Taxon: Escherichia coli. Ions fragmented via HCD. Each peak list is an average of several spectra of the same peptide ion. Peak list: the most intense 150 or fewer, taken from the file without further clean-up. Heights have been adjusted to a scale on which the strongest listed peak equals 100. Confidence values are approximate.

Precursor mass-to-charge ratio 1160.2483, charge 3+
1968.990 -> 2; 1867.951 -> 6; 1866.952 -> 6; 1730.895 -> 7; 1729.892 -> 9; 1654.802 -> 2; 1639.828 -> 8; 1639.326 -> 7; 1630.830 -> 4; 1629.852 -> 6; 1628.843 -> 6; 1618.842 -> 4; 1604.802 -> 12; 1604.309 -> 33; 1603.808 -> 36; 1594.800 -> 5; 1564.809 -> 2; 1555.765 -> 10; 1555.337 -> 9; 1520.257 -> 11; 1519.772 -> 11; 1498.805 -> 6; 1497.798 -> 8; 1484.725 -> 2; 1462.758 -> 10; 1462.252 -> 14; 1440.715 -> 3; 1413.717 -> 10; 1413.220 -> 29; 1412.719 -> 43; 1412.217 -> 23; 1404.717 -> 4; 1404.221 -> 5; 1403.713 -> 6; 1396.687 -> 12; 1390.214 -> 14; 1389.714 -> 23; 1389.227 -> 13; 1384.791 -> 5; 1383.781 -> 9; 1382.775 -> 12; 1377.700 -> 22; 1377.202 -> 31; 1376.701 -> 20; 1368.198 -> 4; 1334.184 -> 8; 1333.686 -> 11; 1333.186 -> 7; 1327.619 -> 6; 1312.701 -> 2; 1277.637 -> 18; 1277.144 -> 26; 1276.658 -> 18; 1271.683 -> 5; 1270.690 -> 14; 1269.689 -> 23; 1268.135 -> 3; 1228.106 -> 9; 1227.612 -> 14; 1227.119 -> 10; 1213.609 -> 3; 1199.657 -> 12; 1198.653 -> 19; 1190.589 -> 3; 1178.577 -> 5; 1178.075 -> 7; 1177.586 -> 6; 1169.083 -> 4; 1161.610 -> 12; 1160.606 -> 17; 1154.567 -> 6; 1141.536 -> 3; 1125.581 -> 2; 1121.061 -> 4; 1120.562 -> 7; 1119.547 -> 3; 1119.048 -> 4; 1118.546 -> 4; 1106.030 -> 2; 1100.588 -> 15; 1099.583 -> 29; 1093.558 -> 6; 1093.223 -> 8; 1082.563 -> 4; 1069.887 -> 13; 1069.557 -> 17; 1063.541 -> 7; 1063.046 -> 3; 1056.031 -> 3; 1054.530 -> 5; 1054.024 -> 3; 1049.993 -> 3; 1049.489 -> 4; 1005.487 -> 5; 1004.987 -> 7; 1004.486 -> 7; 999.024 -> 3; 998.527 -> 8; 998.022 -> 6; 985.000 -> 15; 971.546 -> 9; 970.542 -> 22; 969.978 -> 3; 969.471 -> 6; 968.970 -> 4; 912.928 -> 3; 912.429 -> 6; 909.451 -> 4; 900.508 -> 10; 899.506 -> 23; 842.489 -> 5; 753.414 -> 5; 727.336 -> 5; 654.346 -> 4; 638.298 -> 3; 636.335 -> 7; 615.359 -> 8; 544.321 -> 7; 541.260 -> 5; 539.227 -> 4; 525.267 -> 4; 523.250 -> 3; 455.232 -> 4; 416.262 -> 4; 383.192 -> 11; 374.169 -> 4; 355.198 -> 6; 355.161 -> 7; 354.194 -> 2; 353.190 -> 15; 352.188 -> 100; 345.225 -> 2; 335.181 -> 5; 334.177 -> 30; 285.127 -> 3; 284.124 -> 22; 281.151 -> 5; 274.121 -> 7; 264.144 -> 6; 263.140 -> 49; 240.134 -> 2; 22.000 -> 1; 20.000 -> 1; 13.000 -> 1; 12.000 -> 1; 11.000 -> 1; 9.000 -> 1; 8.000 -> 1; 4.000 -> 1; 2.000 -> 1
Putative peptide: AMAPADVASIVVDEDKHTMDIAVEAGNLAQAIGR 0.99
Chemical formula: C147H244N42O51S2
Theoretical neutral mass: 3477.7232 Da
Intensity explained: 51%
Source protein: Transcription termination/antitermination protein NusA (nusA, P0AFF6)
Position in protein: 287-320
Species: Escherichia coli
Residues whose order the peaks leave open: A1-A3, P4-V7, D13-D15, N27-L28, I32-R34
Peak identities:
1412.719  y27 2+ 13C
1377.202  y26 2+ 13C
1413.220  y27 2+ 13C2
1099.583  y11
1277.144  y24 2+ 13C
1269.689  y13
1412.217  y27 2+
899.506  y9
970.542  y10
1377.700  y26 2+ 13C2
284.124  internal-PAD
1376.701  y26 2+
1198.653  y12
1276.658  y24 2+
1277.637  y24 2+ 13C2
1100.588  y11 13C
1270.690  y13 13C
1227.612  y23 2+ 13C
1199.657  y12 13C
1382.775  y14
383.192  internal-PADV
1333.686  y25 2+ 13C
1413.717  y27 2+ 13C3
900.508  y9 13C
1227.119  y23 2+
1228.106  y23 2+ 13C2
971.546  y10 13C
1729.892  y17
1383.781  y14 13C
998.527  y19 2+ 13C
1497.798  y15
1334.184  y25 2+ 13C2
615.359  y6
1178.075  y22 2+ 13C
355.161  internal-APAD
274.121  b3
544.321  y5
1730.895  y17 13C
1333.186  y25 2+
1629.852  y16 13C
1498.805  y15 13C
1154.567  parent-NH3 3+
1177.586  y22 2+
998.022  y19 2+
1866.952  y18
1403.713  y27-NH3 2+
1867.951  y18 13C
1628.843  y16
1271.683  y13 13C2
1404.221  y27-NH3 2+ 13C
1384.791  y14 13C2
1178.577  y22 2+ 13C2
727.336  b8
842.489  y8
541.260  internal-PADVAS
416.262  y4
909.451  b10-H2O
539.227  b6-H2O
1404.717  y27-NH3 2+ 13C2
1368.198  y26-NH3 2+
1630.830  y16 13C2
1082.563  y11-NH3
1190.589  b23 2+
1268.135  y24-NH3 2+
285.127  internal-PAD 13C
999.024  y19 2+ 13C2
638.298  b7-H2O
240.134  internal-APA
345.225  y3